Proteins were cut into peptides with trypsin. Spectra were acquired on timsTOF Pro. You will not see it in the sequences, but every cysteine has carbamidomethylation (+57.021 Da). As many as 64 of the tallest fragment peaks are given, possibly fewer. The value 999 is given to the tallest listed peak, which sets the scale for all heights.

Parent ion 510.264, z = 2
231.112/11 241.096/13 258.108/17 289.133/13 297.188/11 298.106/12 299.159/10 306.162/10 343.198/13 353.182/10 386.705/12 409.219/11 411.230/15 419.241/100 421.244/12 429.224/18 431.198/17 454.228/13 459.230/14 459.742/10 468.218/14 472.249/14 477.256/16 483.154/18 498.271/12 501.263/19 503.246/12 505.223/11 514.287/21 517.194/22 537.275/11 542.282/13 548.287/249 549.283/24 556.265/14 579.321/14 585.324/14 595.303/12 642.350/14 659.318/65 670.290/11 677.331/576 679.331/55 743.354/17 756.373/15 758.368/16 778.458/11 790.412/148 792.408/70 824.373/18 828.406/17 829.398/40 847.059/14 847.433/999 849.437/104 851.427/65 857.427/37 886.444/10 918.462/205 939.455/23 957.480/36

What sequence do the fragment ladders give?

The neutral mass calculated from the precursor m/z 510.264 and charge 2+ is 1018.513 Da.

y series, read from the C-terminus, beginning at water plus a proton (19.018):
y2 306.162: +287.144 = possibly M + R, or T + W
y3 419.241: +113.079 = L/I
y4 548.287: +129.046 = E
y5 677.331: +129.044 = E
y6 790.412: +113.081 = L/I
y7 847.433: +57.021 = G
y8 918.462: +71.029 = A
What is left from the last y ion to MH+: 101.06 = T

For the b series, read from the N-terminus and start from a proton (1.007):
b(n) 343.198: +342.191 = possibly R + W
b(n) 472.249: +129.051 = E

So far the sequence reads TAGLEEL(287.144 Da), with masses in place of the unread parts. Any L could be I.

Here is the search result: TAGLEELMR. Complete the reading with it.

MR weighs 287.142, for the gap of 287.144.
Whole peptide: calculated 1018.512 Da, measured 1018.513.

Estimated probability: 99%
Assigned peaks:
* 289.133 = y2-NH3
* 306.162 = y2
* 343.198 = b4
* 386.705 = y6-H2O++
* 419.241 = y3
* 454.228 = b5-H2O
* 459.742 = y8++
* 472.249 = b5
* 501.263 = prec-H2O++
* 548.287 = y4
* 659.318 = y5-H2O
* 677.331 = y5
* 790.412 = y6
* 847.433 = y7
* 918.462 = y8